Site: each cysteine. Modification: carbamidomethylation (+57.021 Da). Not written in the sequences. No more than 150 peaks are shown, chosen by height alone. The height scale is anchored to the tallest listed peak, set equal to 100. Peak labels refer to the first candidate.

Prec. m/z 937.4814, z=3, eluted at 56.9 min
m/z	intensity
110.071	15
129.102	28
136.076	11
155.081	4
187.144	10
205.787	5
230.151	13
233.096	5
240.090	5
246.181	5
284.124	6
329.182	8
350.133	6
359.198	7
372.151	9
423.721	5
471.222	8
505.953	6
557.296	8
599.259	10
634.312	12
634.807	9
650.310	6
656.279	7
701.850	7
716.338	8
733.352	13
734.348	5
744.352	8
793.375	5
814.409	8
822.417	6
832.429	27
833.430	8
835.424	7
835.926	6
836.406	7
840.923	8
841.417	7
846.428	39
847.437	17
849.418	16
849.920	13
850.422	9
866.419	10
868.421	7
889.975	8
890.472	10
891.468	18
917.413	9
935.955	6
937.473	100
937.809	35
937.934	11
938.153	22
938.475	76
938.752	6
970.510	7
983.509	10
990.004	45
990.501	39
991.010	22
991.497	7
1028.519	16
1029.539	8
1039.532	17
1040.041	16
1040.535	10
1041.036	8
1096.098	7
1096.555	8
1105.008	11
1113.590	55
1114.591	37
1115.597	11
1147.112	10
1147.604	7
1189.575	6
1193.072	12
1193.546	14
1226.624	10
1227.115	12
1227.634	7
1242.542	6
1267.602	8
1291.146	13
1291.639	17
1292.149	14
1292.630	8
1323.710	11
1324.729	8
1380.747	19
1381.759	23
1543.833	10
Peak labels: H immonium (110.071), Y immonium (136.076), internal-GP (155.081), b2 (230.151), internal-TM (233.096), b3 (359.198), y7++ (423.721), y10++ (557.296), internal-PSNHY (599.259), b11++ (634.312), y5 (650.310), internal-PSNHYG (656.279), b6-NH3 (716.338), b6 (733.352), b13++ (744.352), b7-H2O (814.409), b7 (832.429), b7 M+1 (833.430), y15++ (840.923), y7 (846.428), y7 M+1 (847.437), b15++ (849.418), b15++ M+1 (849.920), b15++ M+2 (850.422), precursor+++ (937.473), precursor+++ M+1 (937.809), y18++ (990.004), y18++ M+1 (990.501), y18++ M+2 (991.010), y19++ (1039.532), y19++ M+1 (1040.041), y19++ M+2 (1040.535), y19++ M+3 (1041.036), y20++ (1096.098), y10-NH3 (1096.555), y10 (1113.590), y10 M+1 (1114.591), y10 M+2 (1115.597), y22++ (1226.624), b11 (1267.602), y23++ (1291.146), y23++ M+1 (1291.639), y23++ M+2 (1292.149), y12 (1323.710), y13 (1380.747), y13 M+1 (1381.759), y14 (1543.833)
ID: TKECTIVPSNHYGPIPGIPVGTMWR
Reliability: 90%
Monoisotopic mass: 2809.4044 Da
Error: +6.4 ppm
From protein: E3 ubiquitin-protein ligase UHRF1 (UHRF1, Q96T88)
Protein's organism: Homo sapiens

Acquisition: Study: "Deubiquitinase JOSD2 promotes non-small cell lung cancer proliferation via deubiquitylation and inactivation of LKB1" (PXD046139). The analysed material came from Homo sapiens. The study asks how the deubiquitinase JOSD2 promotes non-small cell lung cancer growth, and it identifies LKB1 as a substrate whose kinase activity JOSD2 suppresses. Digest: trypsin. Instrument = Q Exactive Plus; fragmentation = HCD.